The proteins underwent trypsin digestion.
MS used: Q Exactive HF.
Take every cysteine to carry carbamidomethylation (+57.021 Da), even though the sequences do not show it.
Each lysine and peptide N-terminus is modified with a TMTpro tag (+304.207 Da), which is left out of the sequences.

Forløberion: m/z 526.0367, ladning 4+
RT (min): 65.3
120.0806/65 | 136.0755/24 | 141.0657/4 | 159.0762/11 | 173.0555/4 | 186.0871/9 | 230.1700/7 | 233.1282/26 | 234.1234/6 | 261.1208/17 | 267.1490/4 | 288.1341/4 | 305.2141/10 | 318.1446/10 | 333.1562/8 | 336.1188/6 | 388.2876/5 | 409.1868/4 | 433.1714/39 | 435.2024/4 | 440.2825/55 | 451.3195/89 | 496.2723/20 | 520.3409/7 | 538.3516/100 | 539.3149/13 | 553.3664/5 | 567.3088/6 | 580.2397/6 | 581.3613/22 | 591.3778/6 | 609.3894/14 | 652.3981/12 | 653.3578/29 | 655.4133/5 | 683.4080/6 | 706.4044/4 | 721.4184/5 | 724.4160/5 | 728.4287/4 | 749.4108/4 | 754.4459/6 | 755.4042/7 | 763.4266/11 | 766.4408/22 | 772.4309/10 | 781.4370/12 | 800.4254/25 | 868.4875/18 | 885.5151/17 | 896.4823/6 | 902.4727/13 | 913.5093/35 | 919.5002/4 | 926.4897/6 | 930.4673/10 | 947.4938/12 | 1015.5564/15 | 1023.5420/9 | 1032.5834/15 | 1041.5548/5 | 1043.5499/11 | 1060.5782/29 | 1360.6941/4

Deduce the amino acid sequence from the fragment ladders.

With m/z 526.0367 and charge 4+, the precursor has a neutral mass of 2100.118 Da.

The y-ion series, read from the C-terminus, with a start of 19.018 (water plus a proton):
y1 451.3195: +432.3017 = K(+304.21)
y2 538.3516: +87.0321 = S
y3 609.3894: +71.0378 = A
y4 724.4160: +115.0266 = D
y5 781.4370: +57.0210 = G
y7 1041.5548: +260.1178 = perhaps L/I + M(+15.99), or P + Y (order unknown)
From the last y ion up to MH+: 1059.57 = residues not identified by this step

Stepping through the b ions from the N-terminus, beginning from a proton (1.007):
b2 581.3613: +580.3540 = perhaps L/I + Y, after taking off the terminal +304.21 (order unknown)
b3 652.3981: +71.0368 = A
b4 766.4408: +114.0427 = N
b5 913.5093: +147.0685 = F
b6 1060.5782: +147.0689 = F

Reading, N- to C-terminus: [gap 580.3540]ANFF[gap 260.1178]GDASK (unresolved stretches are given as masses).

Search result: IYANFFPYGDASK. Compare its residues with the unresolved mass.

(tmtpro)-IY accounts for the 580.3540 gap (calc. 580.355).
PY accounts for the 260.1178 gap (calc. 260.116).
Its calculated mass is 2100.118 Da, and the precursor gives 2100.118.

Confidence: high, 99%
Labelled peaks:
120.08 → immonium F
136.08 → immonium Y
141.07 → internal AS-H2O
159.08 → internal AS
173.06 → internal GD
186.09 → internal AN
233.13 → internal PY-CO
261.12 → internal PY
305.21 → whole tag
318.14 → internal PYG
333.16 → internal ANF
336.12 → internal YGD
409.19 → internal NFF
433.17 → internal PYGD
451.32 → y1+
520.34 → y2-H2O+
538.35 → y2+
553.37 → a2+
581.36 → b2+
591.38 → y3-H2O+
609.39 → y3+
652.40 → b3+
706.40 → y4-H2O+
724.42 → y4+
749.41 → b4-NH3+
763.43 → y5-H2O+
766.44 → b4+
781.44 → y5+
885.52 → a5+
896.48 → b5-NH3+
913.51 → b5+
926.49 → y6-H2O+
1023.54 → y7-H2O+
1032.58 → a6+
1041.55 → y7+
1043.55 → b6-NH3+
1060.58 → b6+
1360.69 → b9-NH3+